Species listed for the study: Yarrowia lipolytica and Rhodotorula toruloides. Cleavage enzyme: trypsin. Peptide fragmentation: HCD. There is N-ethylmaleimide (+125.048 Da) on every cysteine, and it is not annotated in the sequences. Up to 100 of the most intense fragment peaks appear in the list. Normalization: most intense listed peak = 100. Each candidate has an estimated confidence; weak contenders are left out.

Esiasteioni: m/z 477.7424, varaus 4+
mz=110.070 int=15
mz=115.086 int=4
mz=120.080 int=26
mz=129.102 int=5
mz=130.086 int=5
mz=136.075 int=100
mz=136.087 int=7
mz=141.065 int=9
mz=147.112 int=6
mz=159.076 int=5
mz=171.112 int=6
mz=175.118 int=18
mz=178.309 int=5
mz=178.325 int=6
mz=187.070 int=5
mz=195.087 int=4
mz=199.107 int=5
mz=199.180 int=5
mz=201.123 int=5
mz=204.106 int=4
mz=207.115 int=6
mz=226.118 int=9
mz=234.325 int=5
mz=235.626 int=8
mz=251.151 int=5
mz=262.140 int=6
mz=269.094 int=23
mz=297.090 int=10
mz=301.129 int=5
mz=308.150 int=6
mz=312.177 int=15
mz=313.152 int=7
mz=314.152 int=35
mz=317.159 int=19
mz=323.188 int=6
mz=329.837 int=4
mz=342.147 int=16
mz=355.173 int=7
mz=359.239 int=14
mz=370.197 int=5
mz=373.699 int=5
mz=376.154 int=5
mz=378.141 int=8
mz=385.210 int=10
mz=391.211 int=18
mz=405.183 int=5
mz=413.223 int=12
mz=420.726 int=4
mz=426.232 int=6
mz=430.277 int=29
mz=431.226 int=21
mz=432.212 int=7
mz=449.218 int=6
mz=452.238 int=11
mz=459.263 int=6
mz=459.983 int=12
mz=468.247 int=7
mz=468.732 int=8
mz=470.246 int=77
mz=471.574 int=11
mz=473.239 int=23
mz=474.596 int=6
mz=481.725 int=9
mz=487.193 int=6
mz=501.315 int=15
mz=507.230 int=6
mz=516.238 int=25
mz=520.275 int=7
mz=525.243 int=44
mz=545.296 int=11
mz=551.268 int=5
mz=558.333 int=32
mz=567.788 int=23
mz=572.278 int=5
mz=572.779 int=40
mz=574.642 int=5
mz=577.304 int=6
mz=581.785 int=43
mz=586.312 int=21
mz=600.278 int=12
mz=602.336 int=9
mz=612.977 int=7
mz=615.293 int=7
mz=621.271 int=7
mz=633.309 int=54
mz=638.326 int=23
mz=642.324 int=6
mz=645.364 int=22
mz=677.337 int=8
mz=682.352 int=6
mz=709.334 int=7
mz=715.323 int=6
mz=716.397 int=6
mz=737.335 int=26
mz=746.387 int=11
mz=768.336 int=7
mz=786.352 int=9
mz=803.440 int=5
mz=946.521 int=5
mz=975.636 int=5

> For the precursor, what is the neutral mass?
First m/z − 1.00728, then × 4: 1906.940 Da.

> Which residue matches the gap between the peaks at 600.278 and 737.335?
A gap of 137.057 fits histidine (H), residue mass 137.059.

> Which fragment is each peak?
110.07 -> immonium H, 136.08 -> immonium Y, 159.08 -> a2, 175.12 -> y1, 187.07 -> b2, 201.12 -> int SL, 207.12 -> y3^2, 226.12 -> int PQ, 235.63 -> y4^2, 251.15 -> int HL, 301.13 -> int YH, 308.15 -> y5-H2O^2, 312.18 -> y2, 313.15 -> int PQS, 317.16 -> y5^2, 373.70 -> y6^2, 391.21 -> y10^3, 413.22 -> y3, 426.23 -> int PQSL, 431.23 -> y14^4, 452.24 -> y4-H2O, 459.98 -> y15^4, 470.25 -> y4, 473.24 -> prec-H2O^4, 474.60 -> y12^3, 481.73 -> b8^2, 487.19 -> b4, 516.24 -> b9-H2O^2, 520.28 -> y13^3, 525.24 -> b9^2, 551.27 -> int YHLH, 572.28 -> a5, 572.78 -> b10-H2O^2, 577.30 -> y10-H2O^2, 581.79 -> b10^2, 586.31 -> y10^2, 600.28 -> b5, 612.98 -> y15^3, 615.29 -> y5-H2O, 633.31 -> y5, 638.33 -> b11^2, 737.34 -> b6, 746.39 -> y6, 946.52 -> y8

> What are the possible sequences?
ADYHLHPQSLLYGTHR [high]